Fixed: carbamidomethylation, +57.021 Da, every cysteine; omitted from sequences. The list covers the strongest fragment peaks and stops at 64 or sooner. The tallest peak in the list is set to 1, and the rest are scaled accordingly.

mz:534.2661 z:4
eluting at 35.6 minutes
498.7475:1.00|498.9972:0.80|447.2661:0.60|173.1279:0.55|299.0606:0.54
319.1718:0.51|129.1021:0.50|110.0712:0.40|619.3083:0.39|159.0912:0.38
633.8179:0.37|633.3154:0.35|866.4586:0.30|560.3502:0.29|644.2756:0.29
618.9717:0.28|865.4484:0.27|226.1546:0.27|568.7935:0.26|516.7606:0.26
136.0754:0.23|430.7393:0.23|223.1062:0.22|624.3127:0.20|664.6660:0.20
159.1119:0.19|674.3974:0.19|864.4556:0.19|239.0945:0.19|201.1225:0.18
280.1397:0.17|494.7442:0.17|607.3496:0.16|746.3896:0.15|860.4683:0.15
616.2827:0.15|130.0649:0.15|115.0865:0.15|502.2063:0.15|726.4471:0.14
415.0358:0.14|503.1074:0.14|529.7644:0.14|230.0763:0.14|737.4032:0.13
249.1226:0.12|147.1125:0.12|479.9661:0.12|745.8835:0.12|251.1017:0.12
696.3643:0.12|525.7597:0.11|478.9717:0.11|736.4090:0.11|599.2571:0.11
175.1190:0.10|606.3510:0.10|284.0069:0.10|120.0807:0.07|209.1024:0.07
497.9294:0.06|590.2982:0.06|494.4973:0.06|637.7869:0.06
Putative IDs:
#1 AAHSYNPKEFEWNLKSGR | high
Elemental formula: C96H140N28O28
Explained intensity: 57%
Backbone bonds with an ion: 11 of 17
Protein: YTH domain-containing family protein 1 (YTHDF1, Q9BYJ9)
Residues: 373-390
Protein's organism: Homo sapiens
Residues the ladder does not order: S4-N6, P7-K8, F10-E11, S16-G17
Marked peaks:
498.7475: y16++++
498.9972: y16++++ isotope
447.2661: y4
319.1718: y3
110.0712: imm(H)
619.3083: y15+++ isotope
159.0912: imm(W)
633.8179: y10++ isotope
633.3154: y10++
560.3502: y5
644.2756: b6
618.9717: y15+++
568.7935: y9++
136.0754: imm(Y)
430.7393: y7++
624.3127: y10-H2O++
664.6660: y16+++
674.3974: y6
280.1397: b3
746.3896: y12++ isotope
860.4683: y7
616.2827: a6
115.0865: a2
502.2063: internal HSYN
529.7644: precursor-H2O++++
745.8835: y12++
175.1190: y1
120.0807: imm(F)
637.7869: b11++

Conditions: The sample comes from Homo sapiens. Digestion protease: trypsin. For these spectra the fragmentation method was HCD.